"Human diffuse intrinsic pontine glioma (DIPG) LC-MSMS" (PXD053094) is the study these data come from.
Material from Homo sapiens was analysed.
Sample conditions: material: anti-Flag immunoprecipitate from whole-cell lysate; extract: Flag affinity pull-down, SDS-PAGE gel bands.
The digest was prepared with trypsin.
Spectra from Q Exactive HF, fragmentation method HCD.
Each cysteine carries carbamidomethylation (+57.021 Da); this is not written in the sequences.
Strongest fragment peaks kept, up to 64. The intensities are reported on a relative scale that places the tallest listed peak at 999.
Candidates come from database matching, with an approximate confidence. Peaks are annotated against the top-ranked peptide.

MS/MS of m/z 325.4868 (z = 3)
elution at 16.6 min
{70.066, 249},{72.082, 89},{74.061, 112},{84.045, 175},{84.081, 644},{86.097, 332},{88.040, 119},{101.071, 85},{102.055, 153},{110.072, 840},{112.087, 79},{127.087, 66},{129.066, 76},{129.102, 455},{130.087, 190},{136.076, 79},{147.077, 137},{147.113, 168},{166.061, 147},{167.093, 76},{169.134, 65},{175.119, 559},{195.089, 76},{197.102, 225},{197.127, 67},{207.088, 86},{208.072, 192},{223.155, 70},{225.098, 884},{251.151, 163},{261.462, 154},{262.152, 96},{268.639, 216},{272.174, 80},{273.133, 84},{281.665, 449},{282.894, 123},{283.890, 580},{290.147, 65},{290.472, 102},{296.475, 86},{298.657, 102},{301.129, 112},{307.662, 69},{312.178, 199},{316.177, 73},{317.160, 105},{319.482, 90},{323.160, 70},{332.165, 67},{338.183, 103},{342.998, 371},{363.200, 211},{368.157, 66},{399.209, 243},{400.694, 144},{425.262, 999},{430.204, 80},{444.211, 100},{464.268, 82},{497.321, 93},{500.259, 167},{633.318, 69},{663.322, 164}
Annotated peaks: [(175.119, "y1 +R"), (262.152, "y2 +S"), (363.200, "y3 +T"), (500.259, "y4 +H"), (663.322, "y5 +Y"), (332.165, "y5^2+"), (400.694, "y6^2+ +H"), (444.211, "y7^2+ +S"), (296.475, "y7^3+"), (323.160, "y5-H2O^2+"), (147.077, "a2"), (319.482, "p-H2O^3+"), (74.061, "imm. T"), (110.072, "imm. H"), (112.087, "imm. R-NH3"), (136.076, "imm. Y")]
Candidate sequences: {"SSHYHTSR": 0.99}
Calculated monoisotopic mass: 973.4366 Da | Mass error: +2.0 ppm | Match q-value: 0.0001 | Protein's organism: Homo sapiens | Order taken from the database: none